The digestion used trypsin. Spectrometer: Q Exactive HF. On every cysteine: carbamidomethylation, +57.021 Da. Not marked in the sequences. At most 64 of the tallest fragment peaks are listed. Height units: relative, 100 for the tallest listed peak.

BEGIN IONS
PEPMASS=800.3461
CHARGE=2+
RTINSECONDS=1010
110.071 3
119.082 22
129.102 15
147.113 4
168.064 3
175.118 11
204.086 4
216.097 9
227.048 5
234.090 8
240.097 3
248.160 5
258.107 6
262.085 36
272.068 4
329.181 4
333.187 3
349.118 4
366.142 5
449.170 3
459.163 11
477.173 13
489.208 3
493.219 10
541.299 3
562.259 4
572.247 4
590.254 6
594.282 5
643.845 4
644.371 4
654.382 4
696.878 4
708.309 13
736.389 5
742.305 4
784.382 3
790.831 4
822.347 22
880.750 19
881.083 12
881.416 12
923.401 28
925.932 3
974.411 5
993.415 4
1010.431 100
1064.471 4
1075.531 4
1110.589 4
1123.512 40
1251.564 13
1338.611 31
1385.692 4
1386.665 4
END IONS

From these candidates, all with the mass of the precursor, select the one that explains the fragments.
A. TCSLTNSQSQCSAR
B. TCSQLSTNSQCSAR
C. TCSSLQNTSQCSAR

Best fit: B
The number of matched b and y ions is 9 for A, 15 for B and 9 for C.

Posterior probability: 99%
Ion assignments:
  175.118 y1
  333.187 y3
  493.219 y4
  708.309 y6
  822.347 y7
  923.401 y8
  1010.431 y9
  1123.512 y10
  562.259 y10^2
  1251.564 y11
  1338.611 y12
  262.085 b2
  349.118 b3
  477.173 b4
  590.254 b5
  993.415 y9-NH3
  459.163 b4-H2O
  572.247 b5-H2O
  234.090 a2
  216.097 internal SQ
  329.181 internal SQL
  489.208 internal CSQL